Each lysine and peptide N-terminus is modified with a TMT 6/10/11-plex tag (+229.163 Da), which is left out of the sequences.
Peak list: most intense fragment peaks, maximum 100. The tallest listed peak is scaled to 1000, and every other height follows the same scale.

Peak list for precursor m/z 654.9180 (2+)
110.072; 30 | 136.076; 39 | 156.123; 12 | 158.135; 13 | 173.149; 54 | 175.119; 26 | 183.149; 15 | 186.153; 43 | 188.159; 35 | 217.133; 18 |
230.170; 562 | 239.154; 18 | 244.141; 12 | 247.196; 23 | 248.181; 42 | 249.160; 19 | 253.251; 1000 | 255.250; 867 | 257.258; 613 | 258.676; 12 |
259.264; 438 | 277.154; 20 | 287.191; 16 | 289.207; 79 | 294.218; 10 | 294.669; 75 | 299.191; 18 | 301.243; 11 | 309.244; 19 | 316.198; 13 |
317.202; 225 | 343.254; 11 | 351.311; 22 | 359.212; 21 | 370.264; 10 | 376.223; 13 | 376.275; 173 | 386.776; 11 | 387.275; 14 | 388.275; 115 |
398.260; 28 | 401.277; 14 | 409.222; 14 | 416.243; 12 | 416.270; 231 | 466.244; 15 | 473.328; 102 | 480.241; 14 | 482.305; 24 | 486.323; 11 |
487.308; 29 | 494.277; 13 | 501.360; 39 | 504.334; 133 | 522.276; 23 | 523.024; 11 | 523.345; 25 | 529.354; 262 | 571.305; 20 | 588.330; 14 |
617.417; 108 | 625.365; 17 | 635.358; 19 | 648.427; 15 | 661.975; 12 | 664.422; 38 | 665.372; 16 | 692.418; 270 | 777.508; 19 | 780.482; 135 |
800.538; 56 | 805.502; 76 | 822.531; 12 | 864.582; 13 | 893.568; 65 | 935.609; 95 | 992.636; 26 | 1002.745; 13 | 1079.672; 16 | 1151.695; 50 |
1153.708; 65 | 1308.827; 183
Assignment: SVIYIQK
Estimated confidence: 99%
Alternatives: none
Chemical formula: C56[13C]8H107N11[15N]2O15; Calculated mass: 1307.8219 Da; Error: -0.3 ppm; Matched intensity: 40%; Bonds covered: 6 of 6; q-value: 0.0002; Source protein: W2 domain-containing protein (KIW84_033421, A0A9D4XVS8); Protein positions: 106-112; Organism: Pisum sativum; Residues the ladder does not order: none
Peak labels: 376.275 = y1, 504.334 = y2, 617.417 = y3, 780.482 = y4, 893.568 = y5, 992.636 = y6, 317.202 = b1, 416.270 = b2, 529.354 = b3, 692.418 = b4, 805.502 = b5, 486.323 = y2-H2O, 487.308 = y2-NH3, 398.260 = b2-H2O, 289.207 = a1, 388.275 = a2, 501.360 = a3, 664.422 = a4, 777.508 = a5, 1308.827 = precursor, 376.223 = internal VIY, 136.076 = imm(Y), 230.170 = cleaved tag

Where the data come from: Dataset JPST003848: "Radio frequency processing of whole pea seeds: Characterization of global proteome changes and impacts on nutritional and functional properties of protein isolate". The sample was sourced from Lathyrus oleraceus subsp. oleraceus. Sample conditions: material: seed protein isolate. The proteins had been digested by trypsin. The mass spectrometer was Q Exactive.